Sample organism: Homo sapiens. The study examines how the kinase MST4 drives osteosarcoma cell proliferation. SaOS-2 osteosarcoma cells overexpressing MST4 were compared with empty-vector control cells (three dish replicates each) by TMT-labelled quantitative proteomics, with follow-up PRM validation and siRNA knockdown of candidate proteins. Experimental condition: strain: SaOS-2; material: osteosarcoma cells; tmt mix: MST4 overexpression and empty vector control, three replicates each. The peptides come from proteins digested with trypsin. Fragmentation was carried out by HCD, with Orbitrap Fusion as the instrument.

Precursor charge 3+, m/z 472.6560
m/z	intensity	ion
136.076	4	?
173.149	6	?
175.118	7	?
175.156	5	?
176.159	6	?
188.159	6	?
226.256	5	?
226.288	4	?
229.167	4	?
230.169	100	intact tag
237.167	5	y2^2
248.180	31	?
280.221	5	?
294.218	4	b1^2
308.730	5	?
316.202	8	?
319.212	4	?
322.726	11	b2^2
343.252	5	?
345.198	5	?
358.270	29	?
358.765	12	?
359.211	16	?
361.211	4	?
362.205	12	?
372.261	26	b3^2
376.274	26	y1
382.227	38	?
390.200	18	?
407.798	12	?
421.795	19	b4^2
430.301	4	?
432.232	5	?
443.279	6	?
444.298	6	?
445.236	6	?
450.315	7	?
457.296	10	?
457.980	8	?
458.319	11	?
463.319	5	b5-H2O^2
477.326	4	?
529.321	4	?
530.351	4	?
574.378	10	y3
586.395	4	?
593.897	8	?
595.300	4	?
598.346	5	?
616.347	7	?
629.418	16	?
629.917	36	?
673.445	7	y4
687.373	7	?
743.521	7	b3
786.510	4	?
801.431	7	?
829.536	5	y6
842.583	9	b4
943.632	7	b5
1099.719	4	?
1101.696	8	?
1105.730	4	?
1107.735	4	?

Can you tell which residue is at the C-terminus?
Lysine (K)

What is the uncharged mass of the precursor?
1414.946 Da, found by subtracting 1.00728 from the m/z and multiplying the difference by 3.

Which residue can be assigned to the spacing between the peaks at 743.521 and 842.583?
Between the peaks lies a gap of 99.062, matching valine (V), for which the residue mass is 99.068.

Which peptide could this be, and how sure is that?
(+229.16)-K(+229.16)GVVTPK(+229.16)
Est. probability: 99%

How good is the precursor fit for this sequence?
The theoretical m/z is 472.6566, which gives an error of -1.3 ppm.